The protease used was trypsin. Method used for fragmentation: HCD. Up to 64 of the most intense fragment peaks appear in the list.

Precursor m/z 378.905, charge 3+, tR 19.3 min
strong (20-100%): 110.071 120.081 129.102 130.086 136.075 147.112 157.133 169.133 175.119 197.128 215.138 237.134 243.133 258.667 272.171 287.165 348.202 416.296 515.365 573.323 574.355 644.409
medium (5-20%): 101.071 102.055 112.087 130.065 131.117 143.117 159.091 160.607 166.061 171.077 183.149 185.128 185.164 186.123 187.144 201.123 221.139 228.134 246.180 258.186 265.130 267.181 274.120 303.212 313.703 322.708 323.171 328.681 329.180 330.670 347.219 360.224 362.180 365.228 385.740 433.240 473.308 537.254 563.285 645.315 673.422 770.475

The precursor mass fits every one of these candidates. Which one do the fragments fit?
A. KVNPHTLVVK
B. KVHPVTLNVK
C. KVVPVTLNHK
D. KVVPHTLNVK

B fits best. Matches (b and y ions) = 2 for A, 9 for B, 1 for C and 5 for D.

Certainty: 99%
Marked peaks: {"imm H": 110.071, "y1-H2O": 129.102, "y1-NH3": 130.086, "y1": 147.112, "y2": 246.180, "b5-H2O^2": 272.171, "internal-TLN": 329.180, "b3-H2O": 347.219, "b3-NH3": 348.202, "y3": 360.224, "b3": 365.228, "y7^2": 385.740, "y4": 473.308, "y5": 574.355, "y6": 673.422, "y7": 770.475}